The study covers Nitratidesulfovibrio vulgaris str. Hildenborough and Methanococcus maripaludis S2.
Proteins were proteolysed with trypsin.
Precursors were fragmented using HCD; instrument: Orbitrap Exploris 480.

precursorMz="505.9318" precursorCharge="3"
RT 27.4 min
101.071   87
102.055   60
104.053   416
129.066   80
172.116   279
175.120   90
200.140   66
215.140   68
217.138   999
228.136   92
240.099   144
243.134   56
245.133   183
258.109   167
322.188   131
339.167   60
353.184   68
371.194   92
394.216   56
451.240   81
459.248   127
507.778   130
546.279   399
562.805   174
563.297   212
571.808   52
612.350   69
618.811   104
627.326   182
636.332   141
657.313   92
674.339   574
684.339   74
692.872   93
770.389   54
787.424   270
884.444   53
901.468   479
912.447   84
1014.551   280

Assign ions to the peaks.
175.120  y1 +R
322.188  y2 +F
459.248  y3 +H
546.279  y4 +S
674.339  y5 +Q
787.424  y6 +I
394.216  y6^2
901.468  y7 +N
451.240  y7^2
1014.551  y8 +L
507.778  y8^2
571.808  y9^2 +Q
636.332  y10^2 +E
692.872  y11^2 +L
245.133  b2 +ML
657.313  y5-NH3
770.389  y6-NH3
884.444  y7-NH3
562.805  y9-H2O^2
563.297  y9-NH3^2
627.326  y10-H2O^2
217.138  a2
200.140  internal LN-CO
215.140  internal LE-CO
228.136  internal LN
240.099  internal EQ-H2O
243.134  internal LE
258.109  internal EQ
353.184  internal LEQ-H2O
371.194  internal LEQ
101.071  immonium Q
102.055  immonium E
104.053  immonium M

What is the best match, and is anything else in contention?
MLEQLNIQSHFR
Assignment confidence: 0.99

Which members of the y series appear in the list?
y1, y2, y3, y4, y5, y6, y7, y8, y9, y10 and y11.

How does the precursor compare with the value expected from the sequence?
The calculated m/z equals 505.9294; accordingly, the error equals +4.7 ppm.

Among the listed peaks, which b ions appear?
b2.